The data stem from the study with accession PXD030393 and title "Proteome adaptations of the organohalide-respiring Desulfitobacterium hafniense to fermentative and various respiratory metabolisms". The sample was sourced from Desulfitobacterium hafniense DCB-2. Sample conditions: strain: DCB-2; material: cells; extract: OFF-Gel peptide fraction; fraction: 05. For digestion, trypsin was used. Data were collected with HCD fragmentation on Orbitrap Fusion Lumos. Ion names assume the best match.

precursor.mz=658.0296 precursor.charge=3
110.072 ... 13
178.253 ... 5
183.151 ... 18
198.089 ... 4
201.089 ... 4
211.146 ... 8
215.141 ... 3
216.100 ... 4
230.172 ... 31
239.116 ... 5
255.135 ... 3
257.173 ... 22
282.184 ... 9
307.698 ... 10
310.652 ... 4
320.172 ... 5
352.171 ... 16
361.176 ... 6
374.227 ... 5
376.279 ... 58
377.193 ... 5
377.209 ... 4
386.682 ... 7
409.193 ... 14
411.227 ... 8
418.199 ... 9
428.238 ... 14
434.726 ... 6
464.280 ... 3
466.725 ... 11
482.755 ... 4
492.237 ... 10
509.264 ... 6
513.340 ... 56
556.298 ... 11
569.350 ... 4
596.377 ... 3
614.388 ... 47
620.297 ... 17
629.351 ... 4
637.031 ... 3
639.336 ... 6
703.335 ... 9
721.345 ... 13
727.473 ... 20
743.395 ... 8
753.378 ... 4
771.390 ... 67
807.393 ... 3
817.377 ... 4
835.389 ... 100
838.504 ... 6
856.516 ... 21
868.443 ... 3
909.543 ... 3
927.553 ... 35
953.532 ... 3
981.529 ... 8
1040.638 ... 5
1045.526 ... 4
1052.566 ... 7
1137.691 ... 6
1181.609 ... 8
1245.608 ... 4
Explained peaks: 376.28 [y1 +K[TMT6plex]], 513.34 [y2 +H], 257.17 [y2^2], 614.39 [y3 +T], 307.70 [y3^2], 727.47 [y4 +L], 856.52 [y5 +E], 927.55 [y6 +A], 464.28 [y6^2], 1040.64 [y7 +L], 1137.69 [y8 +P], 569.35 [y8^2], 377.21 [b1 +[TMT6plex]-M[Oxidation]], 492.24 [b2 +D], 620.30 [b3 +Q], 721.35 [b4 +T], 835.39 [b5 +N], 1045.53 [b7 +PL], 1245.61 [b9 +AE], 596.38 [y3-H2O], 838.50 [y5-H2O], 909.54 [y6-H2O], 428.24 [b2-CH4SO], 556.30 [b3-CH4SO], 703.34 [b4-H2O], 771.39 [b5-CH4SO], 817.38 [b5-H2O], 868.44 [b6-CH4SO], 981.53 [b7-CH4SO], 1052.57 [b8-CH4SO], 1181.61 [b9-CH4SO], 807.39 [a5], 183.15 [int(PL-CO)], 198.09 [int(TN-H2O)], 201.09 [int(AE)], 211.15 [int(PL)], 215.14 [int(LT)], 216.10 [int(TN)], 239.12 [int(TH)], 282.18 [int(PLA)], 411.23 [int(PLAE)], 110.07 [immonium H], 230.17 [intact tag]
Call: [TMT6plex]-M[Oxidation]DQTNPLAELTHK[TMT6plex] 99%
Mods: a TMT 6/10/11-plex tag on the N-terminus, oxidation on M1 and a TMT 6/10/11-plex tag on K13; Matched intensity: 84%; Residues the ladder does not order: none